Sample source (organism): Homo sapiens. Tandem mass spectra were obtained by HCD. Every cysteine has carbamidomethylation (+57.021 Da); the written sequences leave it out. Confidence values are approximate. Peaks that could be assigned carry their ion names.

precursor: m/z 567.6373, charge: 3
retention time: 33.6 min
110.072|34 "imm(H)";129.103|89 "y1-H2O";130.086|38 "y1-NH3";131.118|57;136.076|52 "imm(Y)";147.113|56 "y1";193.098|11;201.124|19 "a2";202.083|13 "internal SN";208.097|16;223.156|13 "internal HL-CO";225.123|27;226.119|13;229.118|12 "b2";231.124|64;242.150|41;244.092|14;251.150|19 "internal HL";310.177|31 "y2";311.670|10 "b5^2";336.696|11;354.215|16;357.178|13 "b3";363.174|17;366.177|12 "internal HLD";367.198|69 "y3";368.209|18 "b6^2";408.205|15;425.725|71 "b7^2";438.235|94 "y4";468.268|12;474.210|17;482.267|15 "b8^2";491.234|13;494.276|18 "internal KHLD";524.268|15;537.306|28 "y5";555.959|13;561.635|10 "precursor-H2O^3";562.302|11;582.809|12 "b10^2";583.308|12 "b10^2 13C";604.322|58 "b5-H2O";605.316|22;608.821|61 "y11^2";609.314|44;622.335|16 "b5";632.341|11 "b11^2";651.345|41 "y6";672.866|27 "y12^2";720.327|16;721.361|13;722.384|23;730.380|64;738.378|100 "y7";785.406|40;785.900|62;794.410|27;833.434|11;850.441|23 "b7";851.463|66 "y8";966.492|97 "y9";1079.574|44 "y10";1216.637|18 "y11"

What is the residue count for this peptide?
15 residues in total.

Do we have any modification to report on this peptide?
Modifications to report: none.

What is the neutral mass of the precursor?
First m/z − 1.00728, then × 3: 1699.890 Da.

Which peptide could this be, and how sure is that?
1. EVQKHLDLSNVAGYK (firm, 99%)

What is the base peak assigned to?
The peak at m/z 738.378 is the ion y7, which here means the last 7 residues (SNVAGYK), charge 1+.